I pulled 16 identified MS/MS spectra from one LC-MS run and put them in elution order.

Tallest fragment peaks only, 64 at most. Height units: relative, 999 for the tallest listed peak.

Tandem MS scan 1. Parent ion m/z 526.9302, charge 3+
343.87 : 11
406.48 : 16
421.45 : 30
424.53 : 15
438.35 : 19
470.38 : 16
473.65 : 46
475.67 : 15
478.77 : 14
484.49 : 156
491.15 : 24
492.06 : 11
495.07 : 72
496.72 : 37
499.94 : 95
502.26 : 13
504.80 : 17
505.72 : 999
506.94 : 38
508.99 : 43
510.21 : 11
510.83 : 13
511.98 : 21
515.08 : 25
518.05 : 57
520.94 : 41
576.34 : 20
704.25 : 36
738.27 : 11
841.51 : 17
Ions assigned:
- 576.34: y4
- 704.25: y5
- 421.45: y6++
Sequence: [TMT6plex]-M[Oxidation]M[Oxidation]TLHQQC[Carbamidomethyl]IR [high]

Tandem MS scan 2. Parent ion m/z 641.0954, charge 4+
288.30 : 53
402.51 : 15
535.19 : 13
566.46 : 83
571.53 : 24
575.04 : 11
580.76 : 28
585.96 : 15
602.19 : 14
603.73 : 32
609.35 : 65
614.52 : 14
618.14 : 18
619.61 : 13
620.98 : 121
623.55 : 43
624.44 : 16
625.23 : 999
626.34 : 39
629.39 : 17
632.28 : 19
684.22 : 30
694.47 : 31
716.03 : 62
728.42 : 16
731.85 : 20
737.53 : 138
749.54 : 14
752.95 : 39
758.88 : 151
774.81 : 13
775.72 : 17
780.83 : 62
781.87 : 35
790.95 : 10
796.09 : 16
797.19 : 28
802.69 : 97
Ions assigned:
- 288.30: y2
- 566.46: b6++
- 758.88: b13+++
Sequence: [TMT6plex]-K[TMT6plex]SEVNDK[TMT6plex]NHEM[Oxidation]EEIR [high]

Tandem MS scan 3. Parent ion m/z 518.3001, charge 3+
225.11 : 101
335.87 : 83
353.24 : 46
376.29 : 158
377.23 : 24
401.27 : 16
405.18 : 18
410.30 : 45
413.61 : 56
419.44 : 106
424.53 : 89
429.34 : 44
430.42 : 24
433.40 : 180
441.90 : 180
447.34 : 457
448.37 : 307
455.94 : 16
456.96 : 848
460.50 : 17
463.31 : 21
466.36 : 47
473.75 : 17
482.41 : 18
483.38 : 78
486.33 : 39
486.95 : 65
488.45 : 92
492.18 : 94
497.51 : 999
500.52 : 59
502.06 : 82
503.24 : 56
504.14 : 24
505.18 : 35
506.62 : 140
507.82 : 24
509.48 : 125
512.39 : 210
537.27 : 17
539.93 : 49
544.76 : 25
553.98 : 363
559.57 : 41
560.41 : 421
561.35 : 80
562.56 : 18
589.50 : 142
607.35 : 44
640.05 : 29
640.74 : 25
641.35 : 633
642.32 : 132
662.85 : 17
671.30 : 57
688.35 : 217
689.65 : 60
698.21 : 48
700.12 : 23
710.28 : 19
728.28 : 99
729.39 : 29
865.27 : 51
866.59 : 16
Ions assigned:
- 376.29: y1
- 447.34: y2
- 560.41: y3
- 688.35: y4
- 456.96: y6++
- 641.35: b5
- 728.28: b6
- 433.40: b7++
- 497.51: b8++
- 553.98: b9++
- 488.45: b8-H2O++
- 589.50: b10++ or y9-H2O++
- 512.39: p-H2O+++
- 377.23: y1 13C
- 561.35: y3 13C
- 642.32: b5 13C
- 729.39: b6 13C
Sequence: [TMT6plex]-GAAPDSHQLAK[TMT6plex] [very high]

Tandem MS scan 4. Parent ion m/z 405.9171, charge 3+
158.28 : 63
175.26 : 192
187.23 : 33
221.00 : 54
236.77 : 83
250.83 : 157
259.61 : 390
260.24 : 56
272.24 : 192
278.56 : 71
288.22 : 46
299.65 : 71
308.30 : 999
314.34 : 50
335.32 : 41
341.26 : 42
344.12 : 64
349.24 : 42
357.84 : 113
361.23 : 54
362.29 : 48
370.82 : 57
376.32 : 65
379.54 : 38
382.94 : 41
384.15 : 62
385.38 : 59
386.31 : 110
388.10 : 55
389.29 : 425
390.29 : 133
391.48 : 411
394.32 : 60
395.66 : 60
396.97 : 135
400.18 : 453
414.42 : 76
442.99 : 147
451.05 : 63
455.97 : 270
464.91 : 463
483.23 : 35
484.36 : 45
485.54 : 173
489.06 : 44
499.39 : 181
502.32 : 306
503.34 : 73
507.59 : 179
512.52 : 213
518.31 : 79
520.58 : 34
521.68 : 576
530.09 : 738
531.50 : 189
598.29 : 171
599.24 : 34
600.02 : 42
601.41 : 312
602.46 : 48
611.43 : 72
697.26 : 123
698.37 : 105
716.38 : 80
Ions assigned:
- 175.26: y1
- 288.22: y2
- 389.29: y3
- 502.32: y4
- 601.41: y5
- 716.38: y6
- 344.12: b1
- 250.83: b2++
- 308.30: b3++
- 357.84: b4++
- 414.42: b5++
- 464.91: b6++
- 521.68: b7++
- 598.29: b3-NH3
- 455.97: b6-H2O++
- 512.52: b7-H2O++
- 400.18: p-H2O+++
- 390.29: y3 13C
- 503.34: y4 13C
- 599.24: b3-NH3 13C
- 602.46: y5 13C
Sequence: [TMT6plex]-NRDVITLR [very high]

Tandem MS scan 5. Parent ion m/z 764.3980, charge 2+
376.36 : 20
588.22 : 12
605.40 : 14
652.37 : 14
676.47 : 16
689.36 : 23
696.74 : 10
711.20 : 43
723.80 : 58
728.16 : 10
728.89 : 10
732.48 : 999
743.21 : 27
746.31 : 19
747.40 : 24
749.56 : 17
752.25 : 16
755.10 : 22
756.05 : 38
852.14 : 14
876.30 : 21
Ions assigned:
- 747.40: b5
- 876.30: b6
Sequence: [TMT6plex]-NNFAAEM[Oxidation]EK[TMT6plex] [high]

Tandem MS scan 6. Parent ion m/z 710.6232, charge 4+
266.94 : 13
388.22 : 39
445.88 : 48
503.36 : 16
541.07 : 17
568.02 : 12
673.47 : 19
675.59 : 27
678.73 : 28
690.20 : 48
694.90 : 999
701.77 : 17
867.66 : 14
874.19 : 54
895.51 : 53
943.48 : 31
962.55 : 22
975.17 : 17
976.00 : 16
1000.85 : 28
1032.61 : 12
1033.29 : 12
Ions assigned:
- 388.22: y4++
- 445.88: y5++
- 962.55: y12++
- 675.59: b4
Sequence: [TMT6plex]-VQAM[Oxidation]QISSEK[TMT6plex]EEDDNEK[TMT6plex]R [high]

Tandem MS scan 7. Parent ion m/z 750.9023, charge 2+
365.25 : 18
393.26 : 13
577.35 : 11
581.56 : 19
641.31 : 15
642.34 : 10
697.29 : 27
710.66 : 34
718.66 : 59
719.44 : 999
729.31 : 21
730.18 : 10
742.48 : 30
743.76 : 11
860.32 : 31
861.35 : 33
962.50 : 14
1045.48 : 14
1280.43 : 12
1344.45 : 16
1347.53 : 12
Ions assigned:
- 860.32: y5
- 393.26: b1
- 641.31: b3
- 365.25: a1
Sequence: [TMT6plex]-YM[Oxidation]TPMQQK[TMT6plex] [high]

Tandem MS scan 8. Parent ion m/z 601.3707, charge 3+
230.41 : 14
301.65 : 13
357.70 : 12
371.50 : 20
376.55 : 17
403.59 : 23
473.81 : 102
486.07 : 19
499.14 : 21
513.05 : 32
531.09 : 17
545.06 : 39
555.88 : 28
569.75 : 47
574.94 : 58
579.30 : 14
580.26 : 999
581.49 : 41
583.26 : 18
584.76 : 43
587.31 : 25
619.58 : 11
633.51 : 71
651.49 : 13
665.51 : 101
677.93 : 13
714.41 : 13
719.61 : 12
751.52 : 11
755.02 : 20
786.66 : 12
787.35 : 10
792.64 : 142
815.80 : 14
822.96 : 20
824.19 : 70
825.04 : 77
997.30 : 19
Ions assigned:
- 473.81: y2
- 403.59: b3++
- 545.06: b5++
- 665.51: b7++
Sequence: [TMT6plex]-AM[Oxidation]K[TMT6plex]PWIQPK[TMT6plex] [high]

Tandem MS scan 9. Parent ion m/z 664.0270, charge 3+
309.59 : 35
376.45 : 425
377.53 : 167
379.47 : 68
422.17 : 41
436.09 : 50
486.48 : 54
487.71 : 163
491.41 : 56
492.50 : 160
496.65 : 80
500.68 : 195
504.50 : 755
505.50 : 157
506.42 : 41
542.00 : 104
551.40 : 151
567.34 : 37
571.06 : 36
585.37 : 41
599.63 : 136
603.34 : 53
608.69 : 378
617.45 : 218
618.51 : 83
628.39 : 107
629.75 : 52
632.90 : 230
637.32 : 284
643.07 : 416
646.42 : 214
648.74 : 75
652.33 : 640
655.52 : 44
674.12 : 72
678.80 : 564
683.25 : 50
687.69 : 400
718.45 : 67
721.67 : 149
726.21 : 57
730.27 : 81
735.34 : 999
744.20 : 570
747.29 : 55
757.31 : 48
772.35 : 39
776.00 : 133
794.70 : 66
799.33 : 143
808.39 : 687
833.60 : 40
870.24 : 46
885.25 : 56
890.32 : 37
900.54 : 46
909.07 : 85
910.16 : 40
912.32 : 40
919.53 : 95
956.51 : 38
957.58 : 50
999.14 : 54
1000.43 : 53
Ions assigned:
- 376.45: y1
- 504.50: y2
- 718.45: y4
- 585.37: b3
- 500.68: b7++
- 608.69: b9++
- 687.69: b11++
- 744.20: b12++
- 808.39: b13++
- 542.00: b8-H2O++
- 599.63: b9-H2O++ or y3-H2O
- 617.45: y3 or y9++
- 505.50: y2 13C
Sequence: [TMT6plex]-HFADGLETDGTLQK[TMT6plex] [very high]

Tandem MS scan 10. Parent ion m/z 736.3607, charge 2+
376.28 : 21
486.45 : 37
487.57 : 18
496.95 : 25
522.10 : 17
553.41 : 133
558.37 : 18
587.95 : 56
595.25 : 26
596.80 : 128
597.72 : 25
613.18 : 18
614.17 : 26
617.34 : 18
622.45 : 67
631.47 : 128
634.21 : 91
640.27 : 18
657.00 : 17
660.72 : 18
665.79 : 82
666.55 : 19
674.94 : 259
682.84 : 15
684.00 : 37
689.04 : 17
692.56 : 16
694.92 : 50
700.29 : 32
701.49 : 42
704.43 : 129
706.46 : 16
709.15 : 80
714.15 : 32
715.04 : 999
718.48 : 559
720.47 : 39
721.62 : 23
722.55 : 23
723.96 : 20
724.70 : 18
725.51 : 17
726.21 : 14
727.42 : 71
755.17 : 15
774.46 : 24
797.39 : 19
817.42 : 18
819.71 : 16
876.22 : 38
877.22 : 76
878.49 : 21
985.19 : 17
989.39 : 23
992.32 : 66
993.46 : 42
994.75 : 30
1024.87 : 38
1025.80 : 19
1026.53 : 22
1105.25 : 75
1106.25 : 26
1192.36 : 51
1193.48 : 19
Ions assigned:
- 595.25: y6
- 877.22: b7
- 992.32: b8
- 1105.25: b9
- 1192.36: b10
- 993.46: b8 13C
- 1106.25: b9 13C
- 1193.48: b10 13C
Sequence: [TMT6plex]-GLSASTMDLSSSS [high]

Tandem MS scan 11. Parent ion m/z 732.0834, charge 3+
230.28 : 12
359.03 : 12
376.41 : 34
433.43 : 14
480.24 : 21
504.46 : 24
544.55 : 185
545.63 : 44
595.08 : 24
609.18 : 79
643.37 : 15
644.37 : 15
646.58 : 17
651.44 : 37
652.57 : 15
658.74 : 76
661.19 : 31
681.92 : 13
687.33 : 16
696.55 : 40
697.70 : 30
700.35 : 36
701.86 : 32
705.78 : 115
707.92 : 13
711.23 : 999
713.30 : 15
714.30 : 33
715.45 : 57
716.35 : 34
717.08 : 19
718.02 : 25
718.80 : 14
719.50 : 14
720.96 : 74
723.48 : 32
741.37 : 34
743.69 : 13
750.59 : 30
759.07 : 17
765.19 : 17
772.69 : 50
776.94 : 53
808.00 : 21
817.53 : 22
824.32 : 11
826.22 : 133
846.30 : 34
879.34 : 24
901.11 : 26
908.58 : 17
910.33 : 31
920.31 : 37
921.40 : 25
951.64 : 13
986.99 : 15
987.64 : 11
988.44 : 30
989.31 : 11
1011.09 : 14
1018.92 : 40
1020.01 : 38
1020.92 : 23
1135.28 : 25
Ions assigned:
- 376.41: y1
- 504.46: y2
- 651.44: y3
- 544.55: b5++
- 715.45: b8++
- 772.69: b9++
- 652.57: y3 13C
Sequence: [TMT6plex]-K[TMT6plex]ELEEEVNNFQK[TMT6plex] [very high]

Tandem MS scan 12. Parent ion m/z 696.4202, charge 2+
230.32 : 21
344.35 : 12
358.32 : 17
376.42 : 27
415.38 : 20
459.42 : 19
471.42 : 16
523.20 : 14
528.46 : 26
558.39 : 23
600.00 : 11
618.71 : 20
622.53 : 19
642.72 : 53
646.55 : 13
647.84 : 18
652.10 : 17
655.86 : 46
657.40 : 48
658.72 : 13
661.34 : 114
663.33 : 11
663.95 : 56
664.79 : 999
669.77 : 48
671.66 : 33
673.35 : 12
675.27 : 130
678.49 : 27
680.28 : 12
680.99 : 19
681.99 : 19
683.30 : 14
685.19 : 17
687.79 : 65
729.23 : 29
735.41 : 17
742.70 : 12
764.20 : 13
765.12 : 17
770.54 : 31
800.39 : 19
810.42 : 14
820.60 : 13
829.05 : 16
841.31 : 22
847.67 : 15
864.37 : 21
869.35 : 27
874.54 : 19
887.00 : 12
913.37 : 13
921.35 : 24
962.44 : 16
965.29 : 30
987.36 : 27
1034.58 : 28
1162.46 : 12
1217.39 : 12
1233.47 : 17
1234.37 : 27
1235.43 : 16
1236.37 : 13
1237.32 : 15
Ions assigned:
- 376.42: y1
- 864.37: y5
- 528.46: b3
- 657.40: b4
- 770.54: b5
Sequence: [TMT6plex]-NALEIVM[Oxidation]K[TMT6plex] [high]

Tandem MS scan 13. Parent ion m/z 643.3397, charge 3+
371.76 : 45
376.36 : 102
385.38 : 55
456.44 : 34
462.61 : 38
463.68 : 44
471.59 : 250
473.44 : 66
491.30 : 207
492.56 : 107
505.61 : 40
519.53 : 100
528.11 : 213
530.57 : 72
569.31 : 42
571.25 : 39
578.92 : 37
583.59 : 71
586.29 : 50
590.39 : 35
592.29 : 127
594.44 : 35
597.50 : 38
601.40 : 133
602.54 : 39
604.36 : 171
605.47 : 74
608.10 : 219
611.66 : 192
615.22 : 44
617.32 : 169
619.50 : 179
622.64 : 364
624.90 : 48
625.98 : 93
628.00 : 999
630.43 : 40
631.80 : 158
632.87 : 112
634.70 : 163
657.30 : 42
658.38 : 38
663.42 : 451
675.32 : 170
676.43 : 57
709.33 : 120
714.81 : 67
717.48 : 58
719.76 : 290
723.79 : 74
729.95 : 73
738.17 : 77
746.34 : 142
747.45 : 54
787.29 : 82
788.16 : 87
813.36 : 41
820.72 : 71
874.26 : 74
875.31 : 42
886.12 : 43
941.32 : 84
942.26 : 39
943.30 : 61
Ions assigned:
- 376.36: y3
- 491.30: y4
- 604.36: y5
- 675.32: y6
- 746.34: y7
- 601.40: b4
- 528.11: b8++
- 592.29: b9++
- 719.76: b12++
- 602.54: b4 13C
- 605.47: y5 13C
- 676.43: y6 13C
- 747.45: y7 13C
Sequence: [TMT6plex]-GLSNPNELQAAIDSNR [high]

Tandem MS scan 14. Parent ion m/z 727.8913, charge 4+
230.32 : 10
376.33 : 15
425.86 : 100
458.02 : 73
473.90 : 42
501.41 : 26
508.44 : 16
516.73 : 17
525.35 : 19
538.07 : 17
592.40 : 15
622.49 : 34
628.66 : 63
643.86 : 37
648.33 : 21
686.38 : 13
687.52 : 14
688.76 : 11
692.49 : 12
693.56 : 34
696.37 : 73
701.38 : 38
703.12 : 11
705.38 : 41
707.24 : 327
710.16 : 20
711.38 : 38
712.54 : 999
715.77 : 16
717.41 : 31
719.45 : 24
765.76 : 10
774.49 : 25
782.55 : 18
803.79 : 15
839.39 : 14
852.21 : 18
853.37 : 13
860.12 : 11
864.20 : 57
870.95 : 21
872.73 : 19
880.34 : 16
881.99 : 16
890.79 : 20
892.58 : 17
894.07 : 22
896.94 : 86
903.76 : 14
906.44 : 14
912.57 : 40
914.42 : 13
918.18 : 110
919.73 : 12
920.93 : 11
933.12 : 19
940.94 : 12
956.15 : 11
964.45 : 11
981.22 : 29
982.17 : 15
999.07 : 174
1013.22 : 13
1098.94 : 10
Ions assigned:
- 501.41: b3
- 648.33: b4
- 705.38: b5
- 864.20: b12++
Sequence: [TMT6plex]-TAVFGFETSEAK[TMT6plex]GPDGM[Oxidation]ALPRPR [high]

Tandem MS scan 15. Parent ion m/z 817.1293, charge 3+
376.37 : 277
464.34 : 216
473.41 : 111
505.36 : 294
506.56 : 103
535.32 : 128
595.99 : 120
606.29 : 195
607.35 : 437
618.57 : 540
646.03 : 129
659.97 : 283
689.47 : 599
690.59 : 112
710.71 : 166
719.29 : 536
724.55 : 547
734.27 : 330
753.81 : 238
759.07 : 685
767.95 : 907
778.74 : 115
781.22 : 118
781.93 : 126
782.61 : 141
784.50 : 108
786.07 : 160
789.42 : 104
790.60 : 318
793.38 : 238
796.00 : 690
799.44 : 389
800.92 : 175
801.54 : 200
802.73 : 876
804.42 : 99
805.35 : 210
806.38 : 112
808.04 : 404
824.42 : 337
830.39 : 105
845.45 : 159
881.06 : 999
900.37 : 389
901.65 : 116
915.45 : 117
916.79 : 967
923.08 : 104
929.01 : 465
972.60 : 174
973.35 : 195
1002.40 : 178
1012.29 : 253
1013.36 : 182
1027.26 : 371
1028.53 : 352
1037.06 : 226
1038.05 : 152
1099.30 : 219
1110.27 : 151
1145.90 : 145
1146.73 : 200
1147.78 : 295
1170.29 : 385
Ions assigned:
- 376.37: y1
- 505.36: y2
- 618.57: y3
- 689.47: y4
- 802.73: y5
- 595.99: b8++
- 659.97: b9++
- 724.55: b10++
- 767.95: b11++
- 824.42: b12++
- 881.06: b13++
- 916.79: b14++
- 973.35: b15++
- 759.07: b11-H2O++
- 506.56: y2 13C
- 690.59: y4 13C
Sequence: [TMT6plex]-YERDVVAQQESILALEK[TMT6plex] [very high]

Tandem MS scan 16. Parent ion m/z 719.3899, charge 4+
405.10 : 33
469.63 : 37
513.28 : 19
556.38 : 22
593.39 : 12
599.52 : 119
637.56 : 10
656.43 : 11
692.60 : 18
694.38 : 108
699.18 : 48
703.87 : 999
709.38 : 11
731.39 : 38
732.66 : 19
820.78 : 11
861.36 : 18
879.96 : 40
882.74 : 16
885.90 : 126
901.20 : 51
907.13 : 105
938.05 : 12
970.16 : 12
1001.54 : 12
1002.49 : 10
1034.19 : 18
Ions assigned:
- 405.10: y4++
- 469.63: y5++
- 556.38: y9+++
- 731.39: b5
- 901.20: b17+++
Sequence: [TMT6plex]-SVTVDSM[Oxidation]DEEK[TMT6plex]IEEYLK[TMT6plex]R [high]

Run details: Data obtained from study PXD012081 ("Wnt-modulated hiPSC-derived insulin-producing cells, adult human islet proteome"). This sample is of Homo sapiens origin. The sample: run type: fraction series; material: hiPSC-derived pancreatic endocrine cells and adult pancreatic islets (mixed in TMT pool); extract: basic pH reversed-phase peptide fraction. Digested with trypsin. The mass spectrometer used was Orbitrap Fusion, with CID as the fragmentation method. Fragment m/z values are accurate only to about 0.5.